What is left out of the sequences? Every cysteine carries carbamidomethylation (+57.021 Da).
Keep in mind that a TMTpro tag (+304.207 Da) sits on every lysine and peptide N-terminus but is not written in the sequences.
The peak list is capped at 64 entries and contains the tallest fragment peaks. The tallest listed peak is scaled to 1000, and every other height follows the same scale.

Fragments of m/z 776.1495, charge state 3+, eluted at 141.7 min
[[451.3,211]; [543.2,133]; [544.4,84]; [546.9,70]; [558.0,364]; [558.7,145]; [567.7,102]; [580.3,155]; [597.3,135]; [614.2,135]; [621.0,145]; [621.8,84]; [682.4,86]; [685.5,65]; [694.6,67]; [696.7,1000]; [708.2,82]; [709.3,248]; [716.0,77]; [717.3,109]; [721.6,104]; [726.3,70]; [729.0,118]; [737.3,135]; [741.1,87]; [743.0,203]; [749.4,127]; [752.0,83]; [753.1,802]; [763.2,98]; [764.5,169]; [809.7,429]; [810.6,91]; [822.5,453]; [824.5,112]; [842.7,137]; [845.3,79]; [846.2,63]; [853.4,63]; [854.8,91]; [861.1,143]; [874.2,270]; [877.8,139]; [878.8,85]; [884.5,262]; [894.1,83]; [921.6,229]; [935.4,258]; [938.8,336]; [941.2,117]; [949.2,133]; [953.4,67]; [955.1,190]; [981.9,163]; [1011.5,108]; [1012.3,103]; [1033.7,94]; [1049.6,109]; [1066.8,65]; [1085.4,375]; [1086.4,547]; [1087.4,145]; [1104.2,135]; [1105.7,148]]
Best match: LKEELGLILEEK 0.99
PTMs: only the fixed ones | Monoisotopic mass: 2325.4341 Da | Mass error: -3.2 ppm | Cleavages seen: 7 of 11 | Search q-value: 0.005 | From protein: A-kinase anchor protein 9 (AKAP9, Q99996) | Protein positions: 512-523 | Organism: Homo sapiens | Order not fixed by the main ion series: K2-L5, G6-L7
Interpreted peaks:
[[451.3,211] y1; [543.2,133] unknown; [544.4,84] unknown; [546.9,70] unknown; [558.0,364] unknown; [558.7,145] unknown; [567.7,102] unknown; [580.3,155] y2; [597.3,135] unknown; [614.2,135] unknown; [621.0,145] unknown; [621.8,84] unknown; [682.4,86] unknown; [685.5,65] unknown; [694.6,67] unknown; [696.7,1000] b7++; [708.2,82] unknown; [709.3,248] y3; [716.0,77] unknown; [717.3,109] unknown; [721.6,104] unknown; [726.3,70] unknown; [729.0,118] unknown; [737.3,135] unknown; [741.1,87] unknown; [743.0,203] unknown; [749.4,127] unknown; [752.0,83] unknown; [753.1,802] b8++; [763.2,98] unknown; [764.5,169] unknown; [809.7,429] b9++; [810.6,91] unknown; [822.5,453] y4; [824.5,112] unknown; [842.7,137] unknown; [845.3,79] unknown; [846.2,63] unknown; [853.4,63] unknown; [854.8,91] unknown; [861.1,143] unknown; [874.2,270] b10++; [877.8,139] unknown; [878.8,85] unknown; [884.5,262] unknown; [894.1,83] unknown; [921.6,229] unknown; [935.4,258] unknown; [938.8,336] b11++; [941.2,117] unknown; [949.2,133] unknown; [953.4,67] unknown; [955.1,190] y11++; [981.9,163] unknown; [1011.5,108] unknown; [1012.3,103] unknown; [1033.7,94] unknown; [1049.6,109] unknown; [1066.8,65] unknown; [1085.4,375] unknown; [1086.4,547] unknown; [1087.4,145] unknown; [1104.2,135] unknown; [1105.7,148] y7]

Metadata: Taxonomy: Homo sapiens. Sample conditions: strain: HEK293A; material: cells; extract: streptavidin pulldown of biotinylated proteins; multiplexed conditions: Galphaq(Q209L)-TurboID, Galphaq(wild type)-TurboID, TurboID-CaaX control. The sample was digested using trypsin. Fragmentation by CID; spectra measured on Orbitrap Fusion. The fragment scans are low resolution (about ±0.5 m/z).